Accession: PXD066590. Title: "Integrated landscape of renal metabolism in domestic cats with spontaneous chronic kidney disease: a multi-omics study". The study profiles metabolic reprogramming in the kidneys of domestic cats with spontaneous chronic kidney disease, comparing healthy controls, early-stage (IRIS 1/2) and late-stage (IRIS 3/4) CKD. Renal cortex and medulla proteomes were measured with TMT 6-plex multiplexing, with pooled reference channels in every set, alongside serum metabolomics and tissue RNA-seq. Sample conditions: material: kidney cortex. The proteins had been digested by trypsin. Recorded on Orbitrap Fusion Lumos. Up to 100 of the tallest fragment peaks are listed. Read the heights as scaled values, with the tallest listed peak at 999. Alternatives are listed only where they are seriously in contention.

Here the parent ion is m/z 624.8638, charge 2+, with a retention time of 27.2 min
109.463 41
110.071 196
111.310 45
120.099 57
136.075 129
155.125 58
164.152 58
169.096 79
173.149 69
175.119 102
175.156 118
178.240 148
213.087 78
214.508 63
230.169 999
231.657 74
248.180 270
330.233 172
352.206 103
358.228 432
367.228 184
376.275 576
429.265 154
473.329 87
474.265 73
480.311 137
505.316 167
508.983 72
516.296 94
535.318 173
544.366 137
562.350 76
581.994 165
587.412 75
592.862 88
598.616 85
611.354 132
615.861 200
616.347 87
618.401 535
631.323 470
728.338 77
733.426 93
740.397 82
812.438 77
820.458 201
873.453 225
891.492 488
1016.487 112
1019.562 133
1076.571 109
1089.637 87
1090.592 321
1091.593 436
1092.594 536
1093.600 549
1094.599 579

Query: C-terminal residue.
Lysine, written K.

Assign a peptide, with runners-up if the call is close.
(+229.16)-QASDLEK(+229.16)
Reliability: 99%
Not ruled out: -

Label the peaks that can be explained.
230.169 is cleaved tag | 330.233 is a(1) | 358.228 is b(1) | 376.275 is y(1) | 429.265 is b(2) | 505.316 is y(2) | 516.296 is b(3) | 615.861 is parent-H2O 2+ | 616.347 is parent-NH3 2+ | 618.401 is y(3) | 631.323 is b(4) | 733.426 is y(4) | 820.458 is y(5) | 873.453 is b(6) | 891.492 is y(6)

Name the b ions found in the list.
b1, b2, b3, b4 and b6.

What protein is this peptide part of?
Transaldolase (TALDO1, A0ABI7W701), residues 307 to 313.

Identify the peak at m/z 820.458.
m/z 820.458 = y(5); the last 5 residues (SDLEK), charge 1+.